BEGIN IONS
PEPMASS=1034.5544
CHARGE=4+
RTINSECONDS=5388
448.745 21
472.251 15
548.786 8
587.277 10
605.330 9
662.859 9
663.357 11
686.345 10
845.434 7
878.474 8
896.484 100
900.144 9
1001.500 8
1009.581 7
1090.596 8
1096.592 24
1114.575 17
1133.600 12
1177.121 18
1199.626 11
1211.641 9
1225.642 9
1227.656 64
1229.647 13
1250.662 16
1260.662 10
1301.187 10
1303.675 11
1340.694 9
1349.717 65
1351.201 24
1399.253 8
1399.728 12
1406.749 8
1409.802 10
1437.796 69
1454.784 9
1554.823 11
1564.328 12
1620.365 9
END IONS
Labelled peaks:
| m/z | ion |
|---|---|
| 472.251 | y4 |
| 587.277 | y5 +D |
| 686.345 | y6 +V |
| 896.484 | y8 +PL |
| 448.745 | y8++ |
| 1009.581 | y9 +L |
| 1096.592 | y10 +S |
| 1225.642 | y11 +E |
| 1133.600 | y20++ |
| 1177.121 | y21++ +S |
| 1250.662 | y22++ +F |
| 1301.187 | y23++ +T |
| 1349.717 | y24++ +P |
| 900.144 | y24+++ |
| 1454.784 | y26++ +PL |
| 1554.823 | y28++ +SL |
| 1260.662 | y34+++ |
| 1303.675 | y35+++ +E |
| 1114.575 | b10 |
| 1227.656 | b11 +L |
| 662.859 | b12++ +P |
| 1437.796 | b13 +L |
| 1399.253 | b25++ |
| 1620.365 | b29++ |
| 878.474 | y8-H2O |
| 1340.694 | y24-H2O++ |
| 548.786 | b10-H2O++ |
| 605.330 | b11-H2O++ |
| 1409.802 | a13 |
| 663.357 | b12++ 13C |
Potential peptides:
1. LLEGEESRISLPLPTFSSLNLRETNLESLPLVDTHSK	0.99
Mods: none | Formula: C182H300N48O61 | Theoretical neutral mass: 4134.1849 Da | Precursor mass error: +0.9 ppm | Explained intensity: 84% | Bonds covered: 19 of 36 | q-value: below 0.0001 | Observed mass: 4134.188 Da | Residues the ladder does not order: G4-I9, S18-N25, P30-L31, T34-K37

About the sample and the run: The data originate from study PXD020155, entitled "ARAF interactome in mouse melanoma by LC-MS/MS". The specimen is from Mus musculus. Sample conditions: strain: NRAS-mutated mouse melanoma cells; material: cultured melanoma cells; medium: HAM F-12 with 10% fetal bovine serum; extract: anti-ARAF immunoprecipitation, on-bead tryptic digest. Protease for the digest: trypsin. Acquisition details: instrument Q Exactive HF-X, fragmentation HCD.